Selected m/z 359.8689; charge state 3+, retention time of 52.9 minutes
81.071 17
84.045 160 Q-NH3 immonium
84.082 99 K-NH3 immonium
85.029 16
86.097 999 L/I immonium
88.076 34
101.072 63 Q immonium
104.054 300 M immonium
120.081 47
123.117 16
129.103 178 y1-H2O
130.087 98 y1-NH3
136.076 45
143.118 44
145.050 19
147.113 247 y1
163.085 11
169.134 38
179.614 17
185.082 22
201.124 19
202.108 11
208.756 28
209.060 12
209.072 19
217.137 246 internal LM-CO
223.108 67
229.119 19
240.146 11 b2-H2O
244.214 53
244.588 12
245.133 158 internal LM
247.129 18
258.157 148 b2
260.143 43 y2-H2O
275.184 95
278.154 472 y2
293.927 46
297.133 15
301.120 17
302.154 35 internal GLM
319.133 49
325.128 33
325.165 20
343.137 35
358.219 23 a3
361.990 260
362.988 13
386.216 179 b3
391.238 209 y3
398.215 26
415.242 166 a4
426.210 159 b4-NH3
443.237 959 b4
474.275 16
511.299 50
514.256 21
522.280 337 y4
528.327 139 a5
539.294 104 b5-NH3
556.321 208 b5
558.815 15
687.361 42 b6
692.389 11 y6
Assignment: RTQGLMIMK (0.99)
Chemical formula: C45H84N14O12S2
Theoretical neutral mass: 1076.5835 Da
Error: +1.3 ppm
Backbone bonds with an ion: 7 of 8
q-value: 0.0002
Protein: Receptor-interacting serine/threonine-protein kinase 1 (RIPK1, Q13546)
Taxon: Homo sapiens
Precursor neutral mass: 1076.585 Da
Residues whose order the peaks leave open: R1-T2

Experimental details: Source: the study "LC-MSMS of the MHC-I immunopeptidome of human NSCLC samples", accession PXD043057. Organism of origin: Homo sapiens. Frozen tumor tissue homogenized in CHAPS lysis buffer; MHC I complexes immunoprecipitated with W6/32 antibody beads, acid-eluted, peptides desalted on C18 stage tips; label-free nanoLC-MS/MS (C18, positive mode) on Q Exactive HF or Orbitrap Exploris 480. The analysis was done without digesting the sample with a protease.